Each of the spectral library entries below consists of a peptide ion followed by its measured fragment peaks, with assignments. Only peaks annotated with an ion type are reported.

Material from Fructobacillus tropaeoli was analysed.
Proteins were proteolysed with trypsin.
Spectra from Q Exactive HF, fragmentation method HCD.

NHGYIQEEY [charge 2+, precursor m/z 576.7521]
  {84.045, 0.46} imm E-H2O
  {86.097, 0.39} imm L/I
  {101.071, 0.20} imm Q
  {102.055, 0.78} imm E
  {110.072, 0.03} imm H
  {136.076, 0.62} imm Y
  {182.081, 1.00} y_1
  {221.092, 0.02} int. GY
  {224.114, 0.02} a_2
  {230.114, 0.02} int. QE-CO
  {231.098, 0.05} int. EE-CO
  {235.082, 0.09} b_2-NH3
  {240.098, 0.03} int. QE-H2O
  {241.082, 0.31} int. EE-H2O
  {242.151, 0.04} int. IQ
  {252.109, 0.37} b_2
  {258.107, 0.07} int. QE
  {259.091, 0.12} int. EE
  {291.120, 0.01} b_3-H2O
  {292.104, 0.06} b_3-NH3
  {293.113, 0.42} y_2-H2O
  {309.130, 0.24} b_3
  {311.122, 0.02} y_2
  {369.141, 0.04} int. QEE-H2O
  {387.152, 0.04} int. QEE
  {422.156, 0.03} y_3-H2O
  {444.199, 0.10} a_4
  {454.179, 0.02} b_4-H2O
  {455.169, 0.06} b_4-NH3
  {471.238, 0.03} int. HGYI
  {472.194, 0.41} b_4
  {557.283, 0.05} a_5
  {567.261, 0.02} b_5-H2O
  {568.250, 0.04} b_5-NH3
  {585.278, 0.29} b_5
  {696.307, 0.02} b_6-NH3
  {713.333, 0.09} b_6
  {842.383, 0.03} b_7
Probability correct: 99%